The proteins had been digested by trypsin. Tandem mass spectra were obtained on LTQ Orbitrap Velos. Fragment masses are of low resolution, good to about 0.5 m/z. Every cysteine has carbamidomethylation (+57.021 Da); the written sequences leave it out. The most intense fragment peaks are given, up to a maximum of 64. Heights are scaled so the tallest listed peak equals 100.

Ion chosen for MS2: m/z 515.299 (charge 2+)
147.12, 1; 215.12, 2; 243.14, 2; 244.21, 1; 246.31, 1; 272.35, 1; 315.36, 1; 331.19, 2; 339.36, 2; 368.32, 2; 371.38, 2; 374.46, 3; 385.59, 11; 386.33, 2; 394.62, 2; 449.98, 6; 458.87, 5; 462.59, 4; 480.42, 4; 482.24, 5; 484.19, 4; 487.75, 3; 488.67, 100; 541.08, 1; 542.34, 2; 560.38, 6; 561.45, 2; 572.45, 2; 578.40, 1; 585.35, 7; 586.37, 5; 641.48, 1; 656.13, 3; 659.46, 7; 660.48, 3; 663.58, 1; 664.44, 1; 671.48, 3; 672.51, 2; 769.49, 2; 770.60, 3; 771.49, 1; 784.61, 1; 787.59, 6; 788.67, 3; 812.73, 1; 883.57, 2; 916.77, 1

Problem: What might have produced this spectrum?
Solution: IEQVADKVK (prob. 0.99)

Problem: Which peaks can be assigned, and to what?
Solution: 385.59 is y7-H2O^2+ | 659.46 is y6 | 787.59 is y7 | 560.38 is y5 | 458.87 is y8^2+ | 660.48 is y6 13C | 770.60 is y7-NH3 | 788.67 is y7 13C | 374.46 is y3 | 371.38 is b3 | 243.14 is b2 | 542.34 is y5-H2O | 561.45 is y5 13C | 771.49 is y7-NH3 13C

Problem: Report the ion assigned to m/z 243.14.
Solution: The ion at m/z 243.14 is b2, corresponding to the first 2 residues (IE), charge 1+.

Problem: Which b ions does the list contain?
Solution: b2 and b3.

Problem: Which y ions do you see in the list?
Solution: y3, y5, y6, y7 and y8.

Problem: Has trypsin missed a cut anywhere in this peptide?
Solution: The missed-cleavage count is 1, with no cut after K7.